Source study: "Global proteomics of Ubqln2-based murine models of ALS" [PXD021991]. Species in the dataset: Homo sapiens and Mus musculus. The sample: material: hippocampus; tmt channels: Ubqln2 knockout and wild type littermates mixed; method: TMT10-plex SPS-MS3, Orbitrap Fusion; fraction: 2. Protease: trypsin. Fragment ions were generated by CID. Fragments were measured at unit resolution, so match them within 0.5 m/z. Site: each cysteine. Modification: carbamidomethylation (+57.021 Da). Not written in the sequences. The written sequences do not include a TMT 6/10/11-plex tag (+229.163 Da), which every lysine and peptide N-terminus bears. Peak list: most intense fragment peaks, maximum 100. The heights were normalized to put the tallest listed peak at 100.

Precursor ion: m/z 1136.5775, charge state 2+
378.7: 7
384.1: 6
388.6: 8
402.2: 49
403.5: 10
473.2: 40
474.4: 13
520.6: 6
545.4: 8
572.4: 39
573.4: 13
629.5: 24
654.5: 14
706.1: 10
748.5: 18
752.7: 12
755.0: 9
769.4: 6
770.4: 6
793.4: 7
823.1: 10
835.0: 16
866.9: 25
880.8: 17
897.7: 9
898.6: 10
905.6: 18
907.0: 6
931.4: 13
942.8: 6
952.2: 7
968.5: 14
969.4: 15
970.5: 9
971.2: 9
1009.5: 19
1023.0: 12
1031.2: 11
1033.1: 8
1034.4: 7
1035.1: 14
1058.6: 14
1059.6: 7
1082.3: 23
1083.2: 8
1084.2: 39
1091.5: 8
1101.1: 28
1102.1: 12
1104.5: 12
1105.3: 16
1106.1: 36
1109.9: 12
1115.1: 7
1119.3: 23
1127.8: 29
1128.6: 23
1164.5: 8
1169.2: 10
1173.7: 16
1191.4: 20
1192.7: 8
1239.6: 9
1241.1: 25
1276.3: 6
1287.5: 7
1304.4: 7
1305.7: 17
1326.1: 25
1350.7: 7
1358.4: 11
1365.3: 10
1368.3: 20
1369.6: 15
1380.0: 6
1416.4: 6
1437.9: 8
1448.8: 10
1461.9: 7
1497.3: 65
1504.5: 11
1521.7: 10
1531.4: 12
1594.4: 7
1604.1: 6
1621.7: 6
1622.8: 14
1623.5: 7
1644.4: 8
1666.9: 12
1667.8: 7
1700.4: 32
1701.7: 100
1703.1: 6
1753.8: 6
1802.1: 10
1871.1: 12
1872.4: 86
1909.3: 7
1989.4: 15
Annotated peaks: 769.4 [y7]; 968.5 [y9 +AQ]; 1239.6 [y12 +ASL]; 1700.4 [y16]; 402.2 [b2 +GD]; 473.2 [b3 +A]; 572.4 [b4 +V]; 1104.5 [b9]; 1191.4 [b10 +S]; 1304.4 [b11 +L]; 1666.9 [b14 +AQY]; 1753.8 [b15 +S]; 1350.7 [y13-H2O]; 384.1 [b2-H2O]; 1287.5 [b11-NH3]; 1127.8 [prec-H2O^2]; 573.4 [b4 iso1]; 1667.8 [b14 iso1]
Top candidate: GDAVGFQEASLAQYSATTAR (99%)
Theoretical neutral mass: 2271.1334 Da; Precursor error: +3.1 ppm; Share of listed intensity explained: 20%; Bond coverage: 10 of 19; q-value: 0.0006